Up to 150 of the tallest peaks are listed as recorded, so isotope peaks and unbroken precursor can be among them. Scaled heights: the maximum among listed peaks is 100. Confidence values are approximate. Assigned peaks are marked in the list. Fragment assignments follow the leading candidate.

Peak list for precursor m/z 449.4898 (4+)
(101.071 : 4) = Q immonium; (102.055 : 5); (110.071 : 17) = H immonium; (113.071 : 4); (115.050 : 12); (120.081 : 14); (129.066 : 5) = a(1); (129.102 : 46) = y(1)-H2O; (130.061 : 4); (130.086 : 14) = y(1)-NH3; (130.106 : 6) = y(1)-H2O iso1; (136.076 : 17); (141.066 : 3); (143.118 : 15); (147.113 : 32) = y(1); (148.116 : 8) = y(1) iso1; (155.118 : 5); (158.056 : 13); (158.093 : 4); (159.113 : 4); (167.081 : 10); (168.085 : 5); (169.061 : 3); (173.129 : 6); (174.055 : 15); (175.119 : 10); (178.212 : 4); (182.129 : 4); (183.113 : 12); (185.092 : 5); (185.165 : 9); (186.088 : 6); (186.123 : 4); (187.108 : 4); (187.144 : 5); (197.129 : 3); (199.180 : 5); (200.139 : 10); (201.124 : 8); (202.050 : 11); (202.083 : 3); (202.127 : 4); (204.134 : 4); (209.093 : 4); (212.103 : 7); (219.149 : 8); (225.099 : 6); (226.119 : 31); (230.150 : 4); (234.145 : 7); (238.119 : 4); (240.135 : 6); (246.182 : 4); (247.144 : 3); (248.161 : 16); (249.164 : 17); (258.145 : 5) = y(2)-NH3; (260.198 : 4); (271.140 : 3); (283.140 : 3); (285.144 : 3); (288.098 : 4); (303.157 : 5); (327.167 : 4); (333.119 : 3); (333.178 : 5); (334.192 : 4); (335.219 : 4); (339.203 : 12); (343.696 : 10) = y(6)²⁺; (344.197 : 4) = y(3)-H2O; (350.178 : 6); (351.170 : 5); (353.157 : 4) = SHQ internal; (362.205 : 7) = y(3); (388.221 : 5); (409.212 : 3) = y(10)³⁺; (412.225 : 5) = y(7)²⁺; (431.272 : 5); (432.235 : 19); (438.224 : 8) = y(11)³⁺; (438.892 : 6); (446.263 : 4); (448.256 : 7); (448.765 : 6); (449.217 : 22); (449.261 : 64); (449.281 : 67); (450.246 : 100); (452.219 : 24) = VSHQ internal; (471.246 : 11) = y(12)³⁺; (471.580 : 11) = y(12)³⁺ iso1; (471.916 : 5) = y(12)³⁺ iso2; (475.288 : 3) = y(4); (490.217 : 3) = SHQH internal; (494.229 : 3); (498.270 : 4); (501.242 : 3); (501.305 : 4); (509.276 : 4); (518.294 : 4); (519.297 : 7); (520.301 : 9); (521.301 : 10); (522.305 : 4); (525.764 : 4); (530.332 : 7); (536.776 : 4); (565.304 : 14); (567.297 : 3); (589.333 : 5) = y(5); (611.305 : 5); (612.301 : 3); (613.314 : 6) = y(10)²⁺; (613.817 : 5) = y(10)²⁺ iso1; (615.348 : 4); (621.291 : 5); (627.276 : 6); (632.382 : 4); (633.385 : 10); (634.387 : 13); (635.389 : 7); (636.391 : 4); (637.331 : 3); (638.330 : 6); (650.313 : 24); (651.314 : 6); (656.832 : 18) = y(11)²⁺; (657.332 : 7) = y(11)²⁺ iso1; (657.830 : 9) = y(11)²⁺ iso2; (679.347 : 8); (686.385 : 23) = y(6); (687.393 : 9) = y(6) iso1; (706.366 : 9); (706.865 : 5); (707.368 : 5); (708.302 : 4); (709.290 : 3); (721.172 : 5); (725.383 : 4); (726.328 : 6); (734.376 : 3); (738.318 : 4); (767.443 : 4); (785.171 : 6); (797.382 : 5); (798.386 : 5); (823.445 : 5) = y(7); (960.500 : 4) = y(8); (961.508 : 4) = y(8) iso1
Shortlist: {"(ac)-NIIVSHQHHPNISQK with an M+1 precursor": 0.70, "(ac)-N(deam)IIVSHQHHPNISQK": 0.20}
The 1 Da shift has two readings: isotope or deamidation.
Observed mass: 1793.930 Da (M+1 peak)

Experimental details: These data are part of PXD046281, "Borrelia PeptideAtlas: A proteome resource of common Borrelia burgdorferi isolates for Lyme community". Taxonomy: Borreliella burgdorferi. Recorded for this sample: run type: fraction series; strain: B31-5A4; extract: total proteome, high pH reversed-phase fractionation; fraction: fraction 8.